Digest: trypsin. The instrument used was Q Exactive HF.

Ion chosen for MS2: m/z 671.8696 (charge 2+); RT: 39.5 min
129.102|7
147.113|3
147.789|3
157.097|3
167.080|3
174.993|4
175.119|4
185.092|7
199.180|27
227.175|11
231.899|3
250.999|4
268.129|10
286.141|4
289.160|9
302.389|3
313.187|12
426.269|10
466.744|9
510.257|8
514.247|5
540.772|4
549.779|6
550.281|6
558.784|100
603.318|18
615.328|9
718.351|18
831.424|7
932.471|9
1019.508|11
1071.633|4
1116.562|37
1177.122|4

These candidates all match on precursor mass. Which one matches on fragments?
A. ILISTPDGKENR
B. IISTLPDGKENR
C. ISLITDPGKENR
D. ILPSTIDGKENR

(D)
How many b and y ions does each candidate match? 8 for A, 8 for B, 4 for C and 13 for D.

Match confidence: confident
Marked peaks: 157.097 is int. PS-CO; 167.080 is int. PS-H2O; 175.119 is y1; 185.092 is int. PS; 199.180 is a2; 227.175 is b2; 268.129 is int. PST-H2O; 286.141 is int. PST; 289.160 is y2; 466.744 is y8++; 510.257 is y9++; 514.247 is int. PSTID; 549.779 is y10-H2O++; 550.281 is y10-H2O++ iso1; 558.784 is y10++; 603.318 is y5; 615.328 is y11++; 718.351 is y6; 831.424 is y7; 932.471 is y8; 1019.508 is y9; 1116.562 is y10